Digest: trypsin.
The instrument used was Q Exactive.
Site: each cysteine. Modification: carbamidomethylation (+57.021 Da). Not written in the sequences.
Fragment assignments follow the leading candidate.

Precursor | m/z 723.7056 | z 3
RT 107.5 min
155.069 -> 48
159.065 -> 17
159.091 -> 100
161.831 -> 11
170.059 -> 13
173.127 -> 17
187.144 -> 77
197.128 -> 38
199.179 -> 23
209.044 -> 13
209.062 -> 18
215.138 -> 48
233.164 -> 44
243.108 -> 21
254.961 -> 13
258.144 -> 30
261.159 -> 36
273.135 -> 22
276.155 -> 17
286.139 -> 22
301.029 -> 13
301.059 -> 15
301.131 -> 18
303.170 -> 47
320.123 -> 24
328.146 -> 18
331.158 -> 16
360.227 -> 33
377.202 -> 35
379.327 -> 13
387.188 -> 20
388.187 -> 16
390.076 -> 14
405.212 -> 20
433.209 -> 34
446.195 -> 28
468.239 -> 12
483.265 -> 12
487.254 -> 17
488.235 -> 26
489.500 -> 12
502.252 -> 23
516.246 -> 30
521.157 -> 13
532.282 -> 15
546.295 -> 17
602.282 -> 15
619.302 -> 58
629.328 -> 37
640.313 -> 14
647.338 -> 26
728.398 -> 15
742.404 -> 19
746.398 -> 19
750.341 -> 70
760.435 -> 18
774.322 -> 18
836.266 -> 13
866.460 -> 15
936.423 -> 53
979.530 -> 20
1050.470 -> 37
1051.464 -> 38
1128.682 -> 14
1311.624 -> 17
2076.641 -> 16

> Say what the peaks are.
- 276.155: y2
- 377.202: y3
- 619.302: y5
- 750.341: y6
- 936.423: y7
- 1050.470: y8
- 215.138: b2
- 647.338: b6
- 258.144: y2-H2O
- 487.254: y4-H2O
- 488.235: y4-NH3
- 602.282: y5-NH3
- 197.128: b2-H2O
- 629.328: b6-H2O
- 742.404: b7-H2O
- 187.144: a2
- 233.164: internal-FL-CO
- 243.108: internal-NQ
- 261.159: internal-FL
- 273.135: internal-NW-CO
- 286.139: internal-LGD
- 301.131: internal-NW
- 320.123: internal-GDF
- 360.227: internal-FLV
- 387.188: internal-TLGD
- 433.209: internal-LGDF
- 159.091: imm(W)
- 1051.464: y8 isotope

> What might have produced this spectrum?
ITLGDFLVFINWMNQTEK - very high